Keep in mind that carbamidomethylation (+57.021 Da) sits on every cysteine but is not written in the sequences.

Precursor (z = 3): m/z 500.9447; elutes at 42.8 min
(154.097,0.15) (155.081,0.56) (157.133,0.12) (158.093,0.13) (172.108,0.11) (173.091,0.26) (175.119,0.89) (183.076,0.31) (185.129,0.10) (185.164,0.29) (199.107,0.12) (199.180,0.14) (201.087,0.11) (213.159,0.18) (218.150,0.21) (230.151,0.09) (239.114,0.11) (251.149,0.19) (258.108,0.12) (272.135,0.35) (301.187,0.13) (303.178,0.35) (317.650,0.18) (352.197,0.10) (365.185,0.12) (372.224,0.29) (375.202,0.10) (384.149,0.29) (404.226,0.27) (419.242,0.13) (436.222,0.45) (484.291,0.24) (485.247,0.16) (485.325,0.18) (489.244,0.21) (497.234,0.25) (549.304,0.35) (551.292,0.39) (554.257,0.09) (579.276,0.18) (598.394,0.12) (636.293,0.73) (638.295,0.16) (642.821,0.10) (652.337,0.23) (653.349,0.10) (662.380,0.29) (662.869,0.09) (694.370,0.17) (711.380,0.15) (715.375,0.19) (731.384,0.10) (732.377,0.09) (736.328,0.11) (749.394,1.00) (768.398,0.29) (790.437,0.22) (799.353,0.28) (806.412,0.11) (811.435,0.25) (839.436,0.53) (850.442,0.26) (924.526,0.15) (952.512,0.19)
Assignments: 839.436 [b8], 436.222 [y4], 549.304 [y5], 372.224 [y4-CH4SO], 768.398 [b7], 811.435 [a8], 218.150 [y2], 952.512 [b9], 694.370 [y13++], 924.526 [a9], 711.380 [b6], 301.187 [y3-CH4SO], 365.185 [y3], 598.394 [y6-CH4SO]
Best hit: ITRPQDGALIAM(+15.99)AK
Confidence in the match: confident
PTMs: oxidation on M12
Mass error: -0.5 ppm
Bond coverage: 8 of 13
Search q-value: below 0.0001
From protein: Thioesterase (Rmet_5117, Q1LD00)
Species: Cupriavidus metallidurans
Order not fixed by the main ion series: T2-D6, A13-K14
Another precursor seems to contribute: QASDLHTPTFTQR [z=3] - 175.119 [y1], 303.178 [y2], 404.226 [y3], 551.292 [y4], 652.337 [y5], 749.394 [y6], 850.442 [y7]

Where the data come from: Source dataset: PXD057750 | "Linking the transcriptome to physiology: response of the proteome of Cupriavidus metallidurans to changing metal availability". Taxon: Cupriavidus metallidurans CH34. Experimental condition: medium: Tris-buffered mineral salt medium with sodium gluconate. The peptides result from digestion with trypsin. Mass spectrometer: Orbitrap Exploris 480. Fragmentation method: HCD.